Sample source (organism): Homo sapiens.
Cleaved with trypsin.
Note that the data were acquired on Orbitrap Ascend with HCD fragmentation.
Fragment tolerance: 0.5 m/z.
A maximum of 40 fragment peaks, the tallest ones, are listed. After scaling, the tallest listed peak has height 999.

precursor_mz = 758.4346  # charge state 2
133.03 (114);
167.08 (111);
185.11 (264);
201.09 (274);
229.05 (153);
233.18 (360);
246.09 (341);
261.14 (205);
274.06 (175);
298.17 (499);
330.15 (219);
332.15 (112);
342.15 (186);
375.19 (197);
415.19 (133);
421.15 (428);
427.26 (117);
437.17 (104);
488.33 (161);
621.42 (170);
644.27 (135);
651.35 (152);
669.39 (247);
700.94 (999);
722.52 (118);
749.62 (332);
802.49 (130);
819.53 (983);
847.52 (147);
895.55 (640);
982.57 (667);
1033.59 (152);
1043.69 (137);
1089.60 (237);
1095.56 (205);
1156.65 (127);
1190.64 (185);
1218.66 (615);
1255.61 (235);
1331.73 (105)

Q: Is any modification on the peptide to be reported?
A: Yes. Mods: a heavy SILAC label on R5 and a heavy SILAC label on R12.

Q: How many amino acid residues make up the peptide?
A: Residue count: 12.

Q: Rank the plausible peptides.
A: DILLR[Label:13C(6)15N(4)]PELEELR[Label:13C(6)15N(4)], 99%

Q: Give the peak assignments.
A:
y11++	700.94
y7	895.55
b10	1218.66
y2	298.17
p-H2O++	749.62
a2	201.09
y1	185.11
y5	669.39
b9	1089.60
b3	342.15
a10	1190.64
b5	621.42
b2	229.05
y5-H2O	651.35
b7	847.52
y10++	644.27
y9-H2O	1156.65
y3	427.26
y1-H2O	167.08
b11	1331.73
b4-H2O	437.17

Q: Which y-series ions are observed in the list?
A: y1, y2, y3, y5, y7, y10 and y11.